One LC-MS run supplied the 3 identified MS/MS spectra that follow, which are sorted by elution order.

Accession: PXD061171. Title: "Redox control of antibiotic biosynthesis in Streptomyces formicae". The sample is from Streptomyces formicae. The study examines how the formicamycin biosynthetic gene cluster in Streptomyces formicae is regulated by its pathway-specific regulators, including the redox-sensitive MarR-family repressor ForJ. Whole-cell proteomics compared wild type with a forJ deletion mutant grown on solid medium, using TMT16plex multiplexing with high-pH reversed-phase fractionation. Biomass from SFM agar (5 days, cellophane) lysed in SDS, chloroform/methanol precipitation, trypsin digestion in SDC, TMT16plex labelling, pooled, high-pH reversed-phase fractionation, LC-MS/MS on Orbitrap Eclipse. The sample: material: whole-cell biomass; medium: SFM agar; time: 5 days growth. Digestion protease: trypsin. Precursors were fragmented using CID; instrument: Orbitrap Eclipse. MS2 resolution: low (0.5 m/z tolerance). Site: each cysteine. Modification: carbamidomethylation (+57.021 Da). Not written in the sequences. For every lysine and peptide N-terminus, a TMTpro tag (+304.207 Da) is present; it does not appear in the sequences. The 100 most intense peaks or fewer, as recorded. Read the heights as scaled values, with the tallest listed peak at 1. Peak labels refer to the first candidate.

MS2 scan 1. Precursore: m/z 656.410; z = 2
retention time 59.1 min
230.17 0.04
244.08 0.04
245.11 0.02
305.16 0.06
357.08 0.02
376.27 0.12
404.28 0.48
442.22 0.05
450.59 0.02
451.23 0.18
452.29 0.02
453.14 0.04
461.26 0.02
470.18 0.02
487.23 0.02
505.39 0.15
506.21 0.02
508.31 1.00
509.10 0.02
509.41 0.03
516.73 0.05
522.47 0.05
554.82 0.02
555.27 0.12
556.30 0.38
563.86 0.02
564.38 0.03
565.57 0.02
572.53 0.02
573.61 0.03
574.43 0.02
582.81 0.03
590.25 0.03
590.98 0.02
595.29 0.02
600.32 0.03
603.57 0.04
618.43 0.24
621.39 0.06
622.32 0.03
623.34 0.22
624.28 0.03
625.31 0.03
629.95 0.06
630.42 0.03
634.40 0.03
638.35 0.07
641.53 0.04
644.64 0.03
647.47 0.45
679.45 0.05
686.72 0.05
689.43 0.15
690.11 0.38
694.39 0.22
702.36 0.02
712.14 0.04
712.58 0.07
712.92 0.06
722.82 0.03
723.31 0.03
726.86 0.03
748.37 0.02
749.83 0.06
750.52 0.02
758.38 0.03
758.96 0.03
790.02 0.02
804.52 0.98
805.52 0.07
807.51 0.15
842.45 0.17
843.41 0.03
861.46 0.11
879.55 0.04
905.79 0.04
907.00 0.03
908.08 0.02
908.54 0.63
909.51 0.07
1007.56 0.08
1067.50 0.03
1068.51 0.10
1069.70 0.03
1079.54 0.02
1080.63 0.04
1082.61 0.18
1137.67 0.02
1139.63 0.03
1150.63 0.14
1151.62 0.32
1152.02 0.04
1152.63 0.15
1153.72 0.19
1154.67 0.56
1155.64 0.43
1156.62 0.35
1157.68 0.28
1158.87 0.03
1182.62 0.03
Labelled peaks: 451.23 is y1+ +K, 508.31 is y2+ +G, 623.34 is y3+ +D, 694.39 is y4+ +A, 807.51 is y5+ +L, 908.54 is y6+ +T, 404.28 is b1+ +V, 505.39 is b2+ +T, 618.43 is b3+ +L, 689.43 is b4+ +A, 804.52 is b5+ +D, 861.46 is b6+ +G, 600.32 is b3-H2O+, 376.27 is a1+, 647.47 is prec-H2O++, 452.29 is y1+ isotope, 506.21 is b2+ isotope, 624.28 is y3+ isotope, 805.52 is b5+ isotope, 909.51 is y6+ isotope
Ranking:
1) VTLADGK (99%)
Modifications: only the fixed ones
Chemical formula: C46[13C]14H104N10[15N]4O17
Bond coverage: 6 of 6

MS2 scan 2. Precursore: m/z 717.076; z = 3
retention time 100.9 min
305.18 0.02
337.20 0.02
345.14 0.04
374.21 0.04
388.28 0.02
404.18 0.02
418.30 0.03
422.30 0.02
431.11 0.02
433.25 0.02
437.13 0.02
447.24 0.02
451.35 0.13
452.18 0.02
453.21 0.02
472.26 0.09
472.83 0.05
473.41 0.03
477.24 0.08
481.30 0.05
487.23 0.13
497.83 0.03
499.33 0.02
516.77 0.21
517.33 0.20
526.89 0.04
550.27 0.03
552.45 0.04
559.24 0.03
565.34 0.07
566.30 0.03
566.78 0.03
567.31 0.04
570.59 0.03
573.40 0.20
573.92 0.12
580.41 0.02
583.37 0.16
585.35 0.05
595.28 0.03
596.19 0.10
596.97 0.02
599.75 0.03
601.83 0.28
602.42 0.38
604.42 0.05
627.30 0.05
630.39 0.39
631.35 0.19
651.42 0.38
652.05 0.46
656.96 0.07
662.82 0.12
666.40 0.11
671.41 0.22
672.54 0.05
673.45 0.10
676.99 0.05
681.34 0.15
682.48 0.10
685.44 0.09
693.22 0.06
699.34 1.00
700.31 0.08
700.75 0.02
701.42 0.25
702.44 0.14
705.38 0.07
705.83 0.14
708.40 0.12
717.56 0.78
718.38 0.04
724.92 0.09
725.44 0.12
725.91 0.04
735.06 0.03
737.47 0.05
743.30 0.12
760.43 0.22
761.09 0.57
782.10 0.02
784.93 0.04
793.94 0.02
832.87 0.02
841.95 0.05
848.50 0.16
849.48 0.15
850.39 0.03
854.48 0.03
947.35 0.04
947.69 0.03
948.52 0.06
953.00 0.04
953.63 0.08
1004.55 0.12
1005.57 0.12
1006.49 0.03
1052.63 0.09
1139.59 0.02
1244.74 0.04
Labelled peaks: 345.14 is y3+ +VAR, 630.39 is y6+ +PGM, 701.42 is y7+ +A, 848.50 is y8+ +F, 947.69 is y9+ +V, 1004.55 is y10+ +G, 681.34 is y14++, 573.40 is b10++, 601.83 is b11++ +G, 651.42 is b12++ +V, 724.92 is b13++ +F, 760.43 is b14++ +A, 433.25 is a2+, 631.35 is y6+ isotope, 702.44 is y7+ isotope
Ranking:
1) VGSAVATAALGVFAPGMVAR (90%)
Modifications: only the fixed ones
Chemical formula: C90[13C]7H162N24[15N]2O26S
Bond coverage: 7 of 19
Protein match: SalK (KY5_6336c, A0A291QIP6)
Species: Streptomyces formicae

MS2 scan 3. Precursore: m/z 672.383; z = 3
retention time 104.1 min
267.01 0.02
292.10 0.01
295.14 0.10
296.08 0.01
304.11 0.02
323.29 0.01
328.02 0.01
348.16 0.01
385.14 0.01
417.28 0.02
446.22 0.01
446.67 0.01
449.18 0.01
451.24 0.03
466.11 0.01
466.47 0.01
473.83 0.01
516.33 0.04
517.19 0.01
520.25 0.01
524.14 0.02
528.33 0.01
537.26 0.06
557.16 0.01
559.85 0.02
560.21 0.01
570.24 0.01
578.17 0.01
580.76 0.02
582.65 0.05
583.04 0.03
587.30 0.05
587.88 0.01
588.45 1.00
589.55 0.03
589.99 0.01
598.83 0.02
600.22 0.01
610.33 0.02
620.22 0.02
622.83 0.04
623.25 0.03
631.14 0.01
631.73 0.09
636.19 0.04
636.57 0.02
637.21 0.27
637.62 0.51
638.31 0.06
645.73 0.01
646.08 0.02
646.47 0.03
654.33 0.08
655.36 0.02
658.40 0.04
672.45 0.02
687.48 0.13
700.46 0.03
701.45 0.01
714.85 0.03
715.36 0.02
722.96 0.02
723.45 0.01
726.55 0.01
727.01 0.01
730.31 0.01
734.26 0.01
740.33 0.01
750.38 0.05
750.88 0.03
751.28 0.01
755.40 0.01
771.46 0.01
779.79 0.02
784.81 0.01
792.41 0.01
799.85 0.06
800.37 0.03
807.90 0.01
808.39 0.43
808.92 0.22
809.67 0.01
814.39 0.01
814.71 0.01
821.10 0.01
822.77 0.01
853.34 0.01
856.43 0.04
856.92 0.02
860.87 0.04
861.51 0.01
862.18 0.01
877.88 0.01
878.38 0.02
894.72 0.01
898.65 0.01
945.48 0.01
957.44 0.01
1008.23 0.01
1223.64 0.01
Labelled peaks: 417.28 is y3+ +LER, 516.33 is y4+ +V, 700.46 is y6+ +LA, 637.21 is y12++, 646.47 is b3+ +VLE, 622.83 is b9++, 658.40 is b10++ +A, 714.85 is b11++ +L, 856.43 is b14++ +AVL, 517.19 is y4+ isotope, 701.45 is y6+ isotope
Ranking:
1) VLEPSDLDAALAVLER (90%)
Modifications: only the fixed ones
Chemical formula: C83[13C]7H152N20[15N]2O29
Bond coverage: 8 of 15
Protein match: GCN5-related N-acetyltransferase (KY5_5842, A0A291QGD2)
Species: Streptomyces formicae